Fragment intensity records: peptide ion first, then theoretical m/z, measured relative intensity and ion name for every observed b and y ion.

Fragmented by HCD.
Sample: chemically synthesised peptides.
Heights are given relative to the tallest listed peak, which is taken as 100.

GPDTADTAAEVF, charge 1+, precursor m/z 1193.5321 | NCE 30
pic 557.2202 / 100.0 = b6; pic 270.1085 / 89.0 = b3; pic 442.1932 / 79.0 = b5; pic 929.3847 / 65.0 = b10; pic 371.1561 / 62.0 = b4; pic 729.3050 / 60.0 = b8;
pic 800.3421 / 39.0 = b9; pic 658.2679 / 35.0 = b7; pic 1028.4531 / 31.0 = b11; pic 155.0815 / 19.0 = b2

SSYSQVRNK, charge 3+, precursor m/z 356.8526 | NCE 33
pic 731.4158 / 100.0 = y6; pic 147.1128 / 53.7 = y1; pic 516.3253 / 46.3 = y4; pic 644.3839 / 37.0 = y5; pic 366.2116 / 24.1 = y6++; pic 417.2568 / 18.5 = y3;
pic 175.0713 / 13.0 = b2; pic 261.1557 / 9.3 = y2; pic 322.6956 / 3.7 = y5++; pic 447.7432 / 3.7 = y7++

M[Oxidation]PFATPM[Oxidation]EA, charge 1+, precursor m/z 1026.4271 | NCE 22
pic 564.2487 / 100.0 = b5; pic 463.1857 / 86.0 = y4; pic 937.3794 / 13.0 = b8; pic 782.3389 / 10.0 = y7; pic 635.2705 / 7.0 = y6; pic 392.1638 / 6.0 = b3;
pic 245.0954 / 5.0 = b2; pic 808.3368 / 4.0 = b7

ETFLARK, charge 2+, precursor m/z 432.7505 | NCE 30
pic 374.2510 / 100.0 = y3; pic 487.3351 / 82.0 = y4; pic 634.4035 / 73.0 = y5; pic 147.1128 / 59.0 = y1; pic 317.7054 / 37.0 = y5++; pic 303.2139 / 32.0 = y2;
pic 368.2292 / 21.0 = y6++; pic 231.0975 / 15.0 = b2; pic 718.3882 / 14.0 = b6; pic 735.4512 / 12.0 = y6; pic 244.1712 / 10.0 = y4++

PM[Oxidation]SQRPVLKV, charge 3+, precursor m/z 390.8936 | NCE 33
pic 118.0863 / 100.0 = y1; pic 406.7078 / 93.7 = b7++; pic 246.1812 / 72.6 = y2; pic 245.0954 / 53.7 = b2; pic 357.1736 / 46.3 = b6++; pic 812.4083 / 44.2 = b7;
pic 463.7927 / 37.9 = y8++; pic 308.6472 / 36.8 = b5++; pic 463.2498 / 20.0 = b8++; pic 537.3104 / 17.9 = y9++; pic 616.2872 / 16.8 = b5; pic 925.4924 / 16.8 = b8;
pic 359.2653 / 14.7 = y3; pic 332.1275 / 10.5 = b3; pic 420.2767 / 10.5 = y7++; pic 555.3865 / 10.5 = y5

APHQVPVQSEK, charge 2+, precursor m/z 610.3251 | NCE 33
pic 526.2802 / 100.0 = y9++; pic 687.3672 / 38.0 = y6; pic 786.4356 / 24.0 = y7; pic 574.8066 / 15.0 = y10++; pic 914.4942 / 14.0 = y8; pic 363.1874 / 10.0 = y3;
pic 306.1561 / 9.0 = b3; pic 533.2831 / 9.0 = b5; pic 1051.5531 / 9.0 = y9; pic 147.1128 / 8.0 = y1; pic 434.2146 / 6.0 = b4; pic 169.0972 / 4.0 = b2;
pic 491.2460 / 4.0 = y4; pic 276.1554 / 3.0 = y2; pic 590.3144 / 2.0 = y5; pic 729.4042 / 2.0 = b7; pic 1073.5375 / 2.0 = b10; pic 344.1872 / 1.0 = y6++;
pic 857.4628 / 1.0 = b8

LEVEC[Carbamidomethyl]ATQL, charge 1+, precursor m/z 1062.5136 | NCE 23
pic 931.4189 / 100.0 = b8; pic 803.3604 / 60.0 = b7; pic 702.3127 / 56.0 = b6; pic 592.2759 / 36.0 = y5; pic 820.3869 / 31.0 = y7; pic 721.3185 / 24.0 = y6;
pic 631.2756 / 23.0 = b5; pic 361.2082 / 6.0 = y3; pic 471.2449 / 6.0 = b4; pic 260.1605 / 4.0 = y2; pic 949.4295 / 4.0 = y8; pic 243.1339 / 3.0 = b2;
pic 342.2024 / 3.0 = b3

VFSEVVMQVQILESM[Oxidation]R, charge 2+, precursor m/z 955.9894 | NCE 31
pic 1250.6232 / 100.0 = y10; pic 1349.6915 / 71.4 = y11; pic 892.4557 / 64.3 = y7; pic 991.5241 / 64.3 = y8; pic 1119.5826 / 60.7 = y9; pic 562.2871 / 57.1 = b5;
pic 463.2187 / 53.6 = b4; pic 651.3130 / 46.4 = y5; pic 409.1864 / 35.7 = y3; pic 538.2290 / 35.7 = y4; pic 764.3971 / 32.2 = y6; pic 661.3555 / 28.6 = b6;
pic 247.1441 / 25.0 = b2; pic 920.4546 / 21.4 = b8; pic 1448.7600 / 17.9 = y12; pic 175.1190 / 14.3 = y1; pic 334.1761 / 14.3 = b3; pic 792.3961 / 7.1 = b7;
pic 322.1544 / 3.6 = y2

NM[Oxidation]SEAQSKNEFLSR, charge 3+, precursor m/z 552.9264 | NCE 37
pic 765.3890 / 100.0 = y6; pic 522.3035 / 63.0 = y4; pic 651.3461 / 51.0 = y5; pic 980.5160 / 48.0 = y8; pic 590.3094 / 39.0 = y10++; pic 375.2350 / 38.0 = y3;
pic 262.0856 / 31.0 = b2; pic 698.3468 / 29.0 = y12++; pic 262.1510 / 27.0 = y2; pic 893.4839 / 23.0 = y7; pic 654.8307 / 22.0 = y11++; pic 175.1190 / 20.0 = y1;
pic 490.7616 / 17.0 = y8++; pic 554.7909 / 11.0 = y9++; pic 1108.5746 / 10.0 = y9; pic 447.2456 / 9.0 = y7++; pic 1179.6117 / 8.0 = y10; pic 326.1767 / 4.0 = y5++;
pic 478.1602 / 3.0 = b4; pic 349.1176 / 2.0 = b3; pic 771.8645 / 2.0 = y13++

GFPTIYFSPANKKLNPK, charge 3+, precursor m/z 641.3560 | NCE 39
pic 244.1656 / 100.0 = y2; pic 505.3113 / 88.0 = y9++; pic 548.8273 / 60.0 = y10++; pic 1009.6153 / 59.0 = y9; pic 1096.6473 / 33.0 = y10; pic 703.8932 / 32.0 = y12++;
pic 599.3875 / 31.0 = y5; pic 622.3615 / 27.0 = y11++; pic 147.1128 / 26.0 = y1; pic 358.2085 / 26.0 = y3; pic 471.2926 / 21.0 = y4; pic 1243.7157 / 19.0 = y11;
pic 205.0972 / 15.0 = b2; pic 841.5254 / 15.0 = y7; pic 727.4825 / 13.0 = y6; pic 912.5625 / 13.0 = y8; pic 760.4352 / 12.0 = y13++; pic 1406.7791 / 10.0 = y12;
pic 456.7849 / 8.0 = y8++; pic 421.2664 / 7.0 = y7++; pic 810.9590 / 6.0 = y14++; pic 403.1976 / 3.0 = b4; pic 859.4854 / 3.0 = y15++; pic 302.1499 / 2.0 = b3;
pic 364.2449 / 2.0 = y6++

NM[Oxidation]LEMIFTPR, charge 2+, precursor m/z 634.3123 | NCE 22
pic 262.0856 / 100.0 = b2; pic 1006.5390 / 86.0 = y8; pic 893.4550 / 65.0 = y7; pic 520.2878 / 58.0 = y4; pic 764.4124 / 55.0 = y6; pic 373.2194 / 44.0 = y3;
pic 633.3719 / 39.0 = y5; pic 272.1717 / 36.0 = y2; pic 504.2122 / 35.0 = b4; pic 375.1697 / 33.0 = b3; pic 635.2527 / 18.0 = b5; pic 748.3368 / 18.0 = b6;
pic 895.4052 / 13.0 = b7; pic 577.2908 / 12.0 = y9++; pic 996.4529 / 8.0 = b8; pic 175.1190 / 3.0 = y1

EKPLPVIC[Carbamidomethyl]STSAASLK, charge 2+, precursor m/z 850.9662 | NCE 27
pic 1233.6508 / 100.0 = y12; pic 617.3290 / 76.0 = y12++; pic 722.3974 / 71.0 = y14++; pic 1443.7876 / 41.0 = y14; pic 468.2816 / 38.0 = b4; pic 924.4455 / 18.0 = y9;
pic 1037.5295 / 18.0 = y10; pic 786.4449 / 12.0 = y15++; pic 147.1128 / 9.0 = y1; pic 258.1448 / 9.0 = b2; pic 764.4149 / 8.0 = y8; pic 347.2289 / 7.0 = y3;
pic 673.8710 / 6.0 = y13++; pic 1136.5980 / 6.0 = y11; pic 260.1969 / 5.0 = y2; pic 355.1976 / 4.0 = b3; pic 489.3031 / 3.0 = y5; pic 519.2684 / 3.0 = y10++;
pic 1441.7356 / 3.0 = b14

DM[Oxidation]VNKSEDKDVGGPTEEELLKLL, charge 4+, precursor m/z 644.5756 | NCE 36
pic 263.0696 / 100.0 = b2; pic 132.1019 / 95.0 = y1; pic 373.2809 / 93.0 = y3; pic 245.1860 / 64.0 = y2; pic 486.3650 / 51.0 = y4; pic 696.3090 / 41.0 = b13++;
pic 599.4490 / 28.0 = y5; pic 362.1380 / 22.0 = b3; pic 728.4916 / 22.0 = y6; pic 988.9231 / 22.0 = b18++; pic 795.3593 / 19.0 = b15++; pic 859.8806 / 17.0 = b16++;
pic 589.7534 / 16.0 = b10++; pic 857.5342 / 13.0 = y7; pic 476.1810 / 10.0 = b4; pic 924.4018 / 10.0 = b17++; pic 935.3775 / 10.0 = b8; pic 300.2282 / 9.0 = y5++;
pic 697.3125 / 9.0 = b19+++; pic 820.3505 / 8.0 = b7; pic 604.2759 / 6.0 = b5; pic 691.3079 / 6.0 = b6; pic 187.1441 / 4.0 = y3++; pic 667.7983 / 4.0 = b12++;
pic 815.4002 / 4.0 = b22+++; pic 986.5768 / 4.0 = y8; pic 1102.0072 / 4.0 = b20++; pic 573.5894 / 3.0 = b16+++; pic 1277.5677 / 3.0 = b11; pic 243.6861 / 2.0 = y4++;
pic 355.1623 / 2.0 = b9+++